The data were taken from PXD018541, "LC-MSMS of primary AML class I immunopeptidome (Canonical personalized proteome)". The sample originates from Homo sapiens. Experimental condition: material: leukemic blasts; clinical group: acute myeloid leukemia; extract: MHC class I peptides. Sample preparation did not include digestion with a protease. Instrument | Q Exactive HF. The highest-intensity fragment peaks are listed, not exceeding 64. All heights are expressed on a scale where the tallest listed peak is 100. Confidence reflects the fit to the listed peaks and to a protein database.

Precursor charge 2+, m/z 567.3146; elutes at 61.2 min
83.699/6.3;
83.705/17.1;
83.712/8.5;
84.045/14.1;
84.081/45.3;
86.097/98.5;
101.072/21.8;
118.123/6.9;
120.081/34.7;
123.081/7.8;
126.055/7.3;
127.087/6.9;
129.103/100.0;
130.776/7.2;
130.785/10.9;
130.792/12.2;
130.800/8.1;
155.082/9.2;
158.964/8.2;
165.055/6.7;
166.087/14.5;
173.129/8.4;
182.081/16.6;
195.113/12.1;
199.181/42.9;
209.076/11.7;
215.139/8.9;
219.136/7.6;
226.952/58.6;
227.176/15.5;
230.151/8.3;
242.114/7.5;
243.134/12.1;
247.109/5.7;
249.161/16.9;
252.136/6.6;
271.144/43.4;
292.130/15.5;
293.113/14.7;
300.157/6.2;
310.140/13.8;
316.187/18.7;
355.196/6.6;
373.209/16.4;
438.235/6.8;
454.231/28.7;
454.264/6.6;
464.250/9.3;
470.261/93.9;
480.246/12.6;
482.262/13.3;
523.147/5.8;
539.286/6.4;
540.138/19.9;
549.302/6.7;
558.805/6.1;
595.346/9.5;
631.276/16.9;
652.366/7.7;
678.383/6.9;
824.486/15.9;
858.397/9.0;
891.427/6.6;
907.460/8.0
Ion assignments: 182.081 y1; 310.140 y2; 438.235 y3; 539.286 y4; 652.366 y5; 482.262 b4; 595.346 b5; 824.486 b7; 292.130 y2-H2O; 293.113 y2-NH3; 464.250 b4-H2O; 678.383 b6-H2O; 84.045 a1; 454.264 a4; 558.805 p-NH3++; 84.081 imm K-NH3; 86.097 imm L/I; 101.072 imm Q
Peptide call: (pyro)-QLKELTKQY
Reliability: confident
Modifications: cyclisation to pyroglutamate on the N-terminus
Elemental formula: C52H84N12O16
Monoisotopic mass: 1132.6128 Da
Precursor error: +1.6 ppm
Intensity explained: 29%
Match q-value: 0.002
Protein: 26S proteasome regulatory subunit 10B (PSMC6, P62333)
Location: 32-40
Organism: Homo sapiens
Precursor neutral mass: 1132.615 Da
Order taken from the database: Q1-E4